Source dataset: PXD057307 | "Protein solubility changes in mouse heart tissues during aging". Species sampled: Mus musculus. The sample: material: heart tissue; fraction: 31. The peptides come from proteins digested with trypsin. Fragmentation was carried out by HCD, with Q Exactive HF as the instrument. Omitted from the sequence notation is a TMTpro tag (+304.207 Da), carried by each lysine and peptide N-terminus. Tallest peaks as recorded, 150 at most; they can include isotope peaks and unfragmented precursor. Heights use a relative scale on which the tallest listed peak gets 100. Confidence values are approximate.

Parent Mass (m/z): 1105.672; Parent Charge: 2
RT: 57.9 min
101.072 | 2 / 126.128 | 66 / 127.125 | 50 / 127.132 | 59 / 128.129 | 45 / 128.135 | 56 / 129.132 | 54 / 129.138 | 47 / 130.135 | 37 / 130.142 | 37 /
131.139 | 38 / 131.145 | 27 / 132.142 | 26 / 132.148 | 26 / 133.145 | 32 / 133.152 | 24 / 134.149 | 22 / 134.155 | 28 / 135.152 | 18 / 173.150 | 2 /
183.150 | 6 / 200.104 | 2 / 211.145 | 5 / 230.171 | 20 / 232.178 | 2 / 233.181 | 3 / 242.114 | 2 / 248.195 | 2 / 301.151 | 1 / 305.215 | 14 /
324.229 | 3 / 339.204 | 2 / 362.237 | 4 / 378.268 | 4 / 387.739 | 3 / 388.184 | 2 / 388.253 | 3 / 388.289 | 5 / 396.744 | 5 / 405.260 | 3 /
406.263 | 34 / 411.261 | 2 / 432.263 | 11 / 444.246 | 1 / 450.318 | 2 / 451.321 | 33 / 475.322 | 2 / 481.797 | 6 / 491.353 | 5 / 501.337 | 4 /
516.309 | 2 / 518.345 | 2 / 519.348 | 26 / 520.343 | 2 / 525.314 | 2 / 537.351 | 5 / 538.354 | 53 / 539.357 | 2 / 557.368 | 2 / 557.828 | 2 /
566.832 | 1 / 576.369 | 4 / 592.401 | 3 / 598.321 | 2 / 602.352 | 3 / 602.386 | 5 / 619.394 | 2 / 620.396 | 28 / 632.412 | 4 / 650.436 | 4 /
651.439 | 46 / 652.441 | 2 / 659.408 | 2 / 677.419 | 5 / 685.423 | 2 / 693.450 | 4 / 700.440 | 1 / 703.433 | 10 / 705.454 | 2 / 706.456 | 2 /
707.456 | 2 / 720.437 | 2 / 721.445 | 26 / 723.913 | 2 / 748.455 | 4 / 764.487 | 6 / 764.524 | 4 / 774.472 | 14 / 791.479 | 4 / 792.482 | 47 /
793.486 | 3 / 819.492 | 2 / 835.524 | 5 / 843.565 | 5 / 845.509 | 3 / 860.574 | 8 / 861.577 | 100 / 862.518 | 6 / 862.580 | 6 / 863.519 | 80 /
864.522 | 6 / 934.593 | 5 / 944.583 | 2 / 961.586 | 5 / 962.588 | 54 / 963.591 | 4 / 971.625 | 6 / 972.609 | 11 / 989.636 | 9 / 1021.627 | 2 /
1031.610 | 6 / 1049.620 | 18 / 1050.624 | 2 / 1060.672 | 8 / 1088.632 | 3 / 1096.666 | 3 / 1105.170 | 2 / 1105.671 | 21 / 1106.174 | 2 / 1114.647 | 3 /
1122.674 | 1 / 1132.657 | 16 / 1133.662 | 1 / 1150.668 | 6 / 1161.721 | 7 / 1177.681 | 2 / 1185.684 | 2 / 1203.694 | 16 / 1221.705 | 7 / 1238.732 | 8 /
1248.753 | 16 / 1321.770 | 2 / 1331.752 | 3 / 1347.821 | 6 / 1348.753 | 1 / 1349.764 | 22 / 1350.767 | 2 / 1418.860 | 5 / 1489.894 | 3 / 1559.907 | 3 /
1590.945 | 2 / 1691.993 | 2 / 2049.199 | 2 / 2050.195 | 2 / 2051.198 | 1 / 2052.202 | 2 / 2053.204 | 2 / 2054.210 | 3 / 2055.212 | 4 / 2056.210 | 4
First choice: TLTTAAVSTAQPILSK [99%]
Matched intensity: 89%
Bond coverage: 15 of 15
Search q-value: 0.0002
Protein: Perilipin-3 (Plin3, Q9DBG5)
Location: 69-84
Organism: Mus musculus
Order not shown by the fragments: none
Peak assignments: 101.072 Imm-Q, 126.128 reporter, 127.125 reporter, 127.132 reporter, 128.129 reporter, 128.135 reporter, 129.132 reporter, 129.138 reporter, 130.135 reporter, 130.142 reporter, 131.139 reporter, 131.145 reporter, 132.142 reporter, 132.148 reporter, 133.145 reporter, 133.152 reporter, 134.149 reporter, 134.155 reporter, 135.152 reporter, 183.150 int PI-28, 200.104 int AQ, 211.145 int PI, 301.151 int TAQ, 305.215 whole tag, 324.229 int PIL, 339.204 int QPI, 378.268 a1, 388.184 int STAQ, 406.263 b1, 411.261 int PILS, 451.321 y1, 491.353 a2, 501.337 b2-18, 519.348 b2, 520.343 y2-18, 538.354 y2, 539.357 y2 13C, 592.401 a3, 602.386 b3-18, 620.396 b3, 651.439 y3, 652.441 y3 13C, 693.450 a4, 703.433 b4-18, 721.445 b4, 764.487 a5, 764.524 y4, 774.472 b5-18, 792.482 b5, 793.486 b5 13C, 835.524 a6, 843.565 y5-18, 845.509 b6-18, 861.577 y5, 862.580 y5 13C, 863.519 b6, 864.522 b6 13C, 934.593 a7, 944.583 b7-18, 962.588 b7, 963.591 b7 13C, 971.625 y6-18, 972.609 y6-17, 989.636 y6, 1021.627 a8, 1031.610 b8-18, 1049.620 b8, 1050.624 b8 13C, 1060.672 y7, 1096.666 p-18(2+), 1105.671 p(2+), 1106.174 p(2+) 13C, 1122.674 a9, 1132.657 b9-18, 1133.662 b9-18 13C, 1150.668 b9, 1161.721 y8, 1203.694 b10-18, 1221.705 b10, 1248.753 y9, 1321.770 a11, 1331.752 b11-18, 1347.821 y10, 1349.764 b11, 1350.767 b11 13C, 1418.860 y11, 1489.894 y12, 1559.907 b13, 1590.945 y13, 1691.993 y14